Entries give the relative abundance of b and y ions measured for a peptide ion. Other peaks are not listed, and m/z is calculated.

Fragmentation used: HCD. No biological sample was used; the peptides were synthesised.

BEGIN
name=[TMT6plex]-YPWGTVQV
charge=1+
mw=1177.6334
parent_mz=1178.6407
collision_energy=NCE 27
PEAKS
[1061.562,30] b7
[933.503,44] b6
[834.435,32] b5
[786.414,100] y7
[733.387,12] b4
[689.362,3] y6
[676.366,19] b3
[503.282,1] y5
[490.286,4] b2
[393.234,51] b1
[345.213,1] y3
[246.145,3] y2
END

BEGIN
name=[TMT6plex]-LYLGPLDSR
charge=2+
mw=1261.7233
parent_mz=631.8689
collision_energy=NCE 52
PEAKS
[676.423,9] b4
[644.336,2] y6
[619.402,6] b3
[587.315,1] y5
[506.318,25] b2
[377.178,2] y3
[343.254,47] b1
[262.151,100] y2
[175.119,34] y1
END

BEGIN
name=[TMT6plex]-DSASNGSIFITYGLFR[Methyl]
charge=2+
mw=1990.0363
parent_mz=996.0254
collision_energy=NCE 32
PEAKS
[1802.916,18] b15
[1655.848,22] b14
[1646.854,51] y15
[1559.822,28] y14
[1542.764,15] b13
[1488.785,46] y13
[1485.742,16] b12
[1401.753,35] y12
[1322.679,28] b11
[1287.710,54] y11
[1230.688,15] y10
[1221.631,62] b10
[1143.656,25] y9
[1108.547,77] b9
[1030.572,51] y8
[961.479,100] b8
[883.504,38] y7
[848.395,64] b7
[770.420,42] y6
[761.363,21] b6
[704.341,47] b5
[669.372,10] y5
[590.298,34] b4
[503.266,66] b3
[432.229,51] b2
[345.197,99] b1
[189.135,84] y1
END

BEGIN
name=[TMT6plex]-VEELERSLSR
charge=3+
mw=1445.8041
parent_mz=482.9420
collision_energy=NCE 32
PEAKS
[462.267,88] y4
[458.281,100] b2
[430.751,80] y7++
[375.235,21] y3
[374.209,7] y6++
[329.239,44] b1
[309.688,60] y5++
[262.151,32] y2
[175.119,100] y1
END

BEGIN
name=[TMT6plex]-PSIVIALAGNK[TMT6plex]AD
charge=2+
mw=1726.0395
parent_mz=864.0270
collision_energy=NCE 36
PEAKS
[1400.831,6] y12
[1313.799,8] y11
[1200.715,34] y10
[1165.714,7] b10
[1101.646,52] y9
[1051.671,7] b9
[994.650,26] b8
[988.562,57] y8
[923.613,43] b7
[917.525,39] y7
[810.529,77] b6
[804.441,53] y6
[797.508,44] b12++
[761.990,55] b11++
[739.492,70] b5
[733.404,51] y5
[676.383,14] y4
[626.407,100] b4
[562.340,19] y3
[527.339,92] b3
[414.255,60] b2
END

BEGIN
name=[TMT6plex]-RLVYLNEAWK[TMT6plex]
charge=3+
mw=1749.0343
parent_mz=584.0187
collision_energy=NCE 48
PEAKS
[1117.657,5] b7
[988.614,9] b6
[876.478,3] y5
[874.571,6] b5
[761.487,16] b4
[633.392,20] y3
[598.424,18] b3
[594.851,1] b8++
[562.355,51] y2
[559.332,11] b7++
[499.355,8] b2
[494.811,31] b6++
[437.789,14] b5++
[386.271,27] b1
[381.247,31] b4++
[376.276,100] y1
[317.200,2] y3++
[299.716,17] b3++
[250.181,13] b2++
[193.639,30] b1++
END

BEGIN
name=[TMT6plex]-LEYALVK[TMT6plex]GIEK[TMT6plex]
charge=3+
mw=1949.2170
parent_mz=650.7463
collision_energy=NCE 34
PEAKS
[1131.750,5] y6
[1032.682,11] y5
[918.550,23] b6
[819.481,42] b5
[804.492,75] y10++
[787.982,32] b10++
[739.971,76] y9++
[723.460,35] b9++
[706.397,40] b4
[675.424,98] y4
[666.918,38] b8++
[658.439,50] y8++
[638.407,100] b7++
[635.360,29] b3
[622.921,46] y7++
[618.402,15] y3
[566.379,44] y6++
[516.845,63] y5++
[505.318,42] y2
[472.297,67] b2
[376.276,44] y1
[343.254,54] b1
END

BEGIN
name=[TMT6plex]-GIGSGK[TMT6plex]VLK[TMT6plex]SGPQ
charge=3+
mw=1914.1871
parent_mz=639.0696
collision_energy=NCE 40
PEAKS
[1057.677,18] b7
[958.609,26] b6
[957.593,24] y7
[858.525,68] y6
[836.540,18] b11++
[815.009,38] y12++
[808.029,18] b10++
[764.513,21] b9++
[758.467,97] y11++
[745.441,53] y5
[729.956,35] y10++
[686.440,76] y9++
[601.351,12] b5
[585.884,44] b8++
[544.329,18] b4
[529.342,71] b7++
[479.808,74] b6++
[457.297,15] b3
[400.276,56] b2
[388.183,18] y4
[301.151,18] y3
[287.192,82] b1
[244.129,100] y2
[147.076,12] y1
END

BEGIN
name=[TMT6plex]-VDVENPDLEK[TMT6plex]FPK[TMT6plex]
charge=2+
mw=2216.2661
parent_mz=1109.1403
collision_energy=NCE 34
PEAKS
[1431.861,16] y8
[1240.626,10] b9
[1219.781,24] y6
[1106.697,10] y5
[998.499,32] b7
[977.655,21] y4
[945.025,12] y12++
[887.511,17] y11++
[872.980,20] b11++
[837.977,9] y10++
[799.445,30] b10++
[786.419,53] b5
[773.456,16] y9++
[716.434,26] y8++
[672.377,43] b4
[620.397,21] y3
[610.394,24] y6++
[543.334,26] b3
[473.328,100] y2
[444.266,82] b2
[376.276,18] y1
[329.239,23] b1
END

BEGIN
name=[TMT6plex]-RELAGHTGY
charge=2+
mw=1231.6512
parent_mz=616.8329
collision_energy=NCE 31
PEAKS
[893.515,43] b6
[756.457,31] b5
[718.352,7] y7
[699.435,10] b4
[628.398,7] b3
[534.231,6] y5
[526.296,77] b8++
[515.314,7] b2
[497.785,59] b7++
[477.209,10] y4
[447.261,100] b6++
[386.271,6] b1
[378.732,8] b5++
[340.150,12] y3
[239.103,8] y2
[182.081,17] y1
END